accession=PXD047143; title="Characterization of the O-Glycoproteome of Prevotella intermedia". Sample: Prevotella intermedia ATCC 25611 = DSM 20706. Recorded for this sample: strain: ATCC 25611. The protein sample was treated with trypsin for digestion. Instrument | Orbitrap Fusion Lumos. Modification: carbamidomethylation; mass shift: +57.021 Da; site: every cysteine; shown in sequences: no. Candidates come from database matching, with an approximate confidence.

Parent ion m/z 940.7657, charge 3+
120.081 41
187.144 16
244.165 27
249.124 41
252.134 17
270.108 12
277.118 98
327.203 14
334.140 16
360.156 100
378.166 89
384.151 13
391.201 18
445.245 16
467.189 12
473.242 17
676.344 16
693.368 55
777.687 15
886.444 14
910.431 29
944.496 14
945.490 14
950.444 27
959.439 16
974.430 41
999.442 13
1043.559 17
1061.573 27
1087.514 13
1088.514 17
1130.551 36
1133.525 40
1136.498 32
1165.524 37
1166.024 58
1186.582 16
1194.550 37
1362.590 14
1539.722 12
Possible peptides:
- FETLPGDNTLEGSQHPEW(+15.99)LFDM(+15.99)PK: 35%
Annotation:
immonium F	120.081
y(2)	244.165
a(2)	249.124
int PGD	270.108
b(2)	277.118
y(3)-CH4SO	327.203
b(3)-H2O	360.156
b(3)	378.166
int PGDN	384.151
y(3)	391.201
b(4)-H2O	473.242
y(7)-H2O	950.444
y(9)-CH4SO	1130.551
y(20)-CH4SO++	1133.525
y(20)++	1165.524
y(20)++ isotope	1166.024
y(9)	1194.550
y(13)-CH4SO	1539.722